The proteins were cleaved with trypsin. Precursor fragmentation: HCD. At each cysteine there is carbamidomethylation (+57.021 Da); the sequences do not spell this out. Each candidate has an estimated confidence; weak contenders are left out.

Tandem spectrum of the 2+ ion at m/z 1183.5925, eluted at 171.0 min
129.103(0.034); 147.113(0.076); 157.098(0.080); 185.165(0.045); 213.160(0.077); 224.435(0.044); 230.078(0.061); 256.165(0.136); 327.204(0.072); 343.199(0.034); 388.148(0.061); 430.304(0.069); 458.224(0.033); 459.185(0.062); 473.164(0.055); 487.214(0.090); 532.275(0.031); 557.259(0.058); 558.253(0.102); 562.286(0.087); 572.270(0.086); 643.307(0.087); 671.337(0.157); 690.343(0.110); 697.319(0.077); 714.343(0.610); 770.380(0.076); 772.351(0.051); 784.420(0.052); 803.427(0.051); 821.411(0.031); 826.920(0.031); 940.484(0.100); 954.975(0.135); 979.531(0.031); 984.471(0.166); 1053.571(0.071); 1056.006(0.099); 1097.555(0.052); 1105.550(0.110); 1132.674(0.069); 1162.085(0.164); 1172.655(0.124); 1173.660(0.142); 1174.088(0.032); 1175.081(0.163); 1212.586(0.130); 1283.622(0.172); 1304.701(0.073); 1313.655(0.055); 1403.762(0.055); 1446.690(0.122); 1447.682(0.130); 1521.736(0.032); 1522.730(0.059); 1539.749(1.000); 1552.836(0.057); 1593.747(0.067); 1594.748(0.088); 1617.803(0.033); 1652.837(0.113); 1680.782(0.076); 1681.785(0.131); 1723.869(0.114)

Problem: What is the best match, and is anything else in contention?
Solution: (+43.01)-LVSDGQALPEMEIHLQTNAEK 99%

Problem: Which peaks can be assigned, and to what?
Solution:
1539.749  y13
714.343  b7
1175.081  precursor-NH3 2+
256.165  b2
954.975  y17 2+
1723.869  y15
1652.837  y14
690.343  y6
1105.550  y20 2+
940.484  y8
1056.006  y19 2+
562.286  y5
643.307  b6
157.098  b1
697.319  b7-NH3
147.113  y1
770.380  y13 2+
1053.571  y9
388.148  int(SDGQ)
1522.730  y13-NH3
1313.655  y11
803.427  y7
129.103  a1
343.199  b3
458.224  b4
1521.736  y13-H2O
826.920  y14 2+